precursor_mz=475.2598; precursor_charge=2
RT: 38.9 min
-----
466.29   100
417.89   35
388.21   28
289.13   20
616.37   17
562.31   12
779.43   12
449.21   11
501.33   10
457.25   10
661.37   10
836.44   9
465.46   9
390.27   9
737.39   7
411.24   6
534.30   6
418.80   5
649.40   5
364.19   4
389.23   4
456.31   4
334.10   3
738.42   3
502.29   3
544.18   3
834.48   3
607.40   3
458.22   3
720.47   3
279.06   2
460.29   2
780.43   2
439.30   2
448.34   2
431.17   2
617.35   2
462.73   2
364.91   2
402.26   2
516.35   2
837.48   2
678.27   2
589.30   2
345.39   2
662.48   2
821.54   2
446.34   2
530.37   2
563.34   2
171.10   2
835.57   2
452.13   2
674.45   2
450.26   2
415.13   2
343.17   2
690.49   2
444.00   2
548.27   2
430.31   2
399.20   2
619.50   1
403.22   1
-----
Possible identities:
1) LGYDIVGGR (almost certain, 99%)
Molecular formula: C42H68N12O13 | Calculated mass: 948.5029 Da | Precursor error: +2.3 ppm | Explained intensity: 64% | Bonds covered: 6 of 8 | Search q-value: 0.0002 | Measured neutral mass: 948.505 Da | Order not shown by the fragments: G7-R9
Peak labels: p-H2O²⁺ = 466.29, y4 = 388.21, y3 = 289.13, y6 = 616.37, b5 = 562.31, y7 = 779.43, b4 = 449.21, y5 = 501.33, b6 = 661.37, y8 = 836.44, y7²⁺ = 390.27, a5 = 534.30, y4+i = 389.23, b3 = 334.10, y5+i = 502.29, y7+i = 780.43, b4-H2O = 431.17, y6+i = 617.35, y8+i = 837.48, b6+i = 662.48, b5+i = 563.34, b4+i = 450.26

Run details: The sample: run type: fraction series; organism: Methanosaeta and Candidatus Velamenicoccus archaeovorus (enrichment culture); material: cells; medium: methanogenic medium with limonene as carbon source; extract: 10 000 S pellet (10kS cells); fraction: gel slice 01. Enzymatic digestion was performed using trypsin. The measurements used LTQ Orbitrap Velos as the mass spectrometer and CID for fragmentation. Fragment m/z values are accurate only to about 0.5.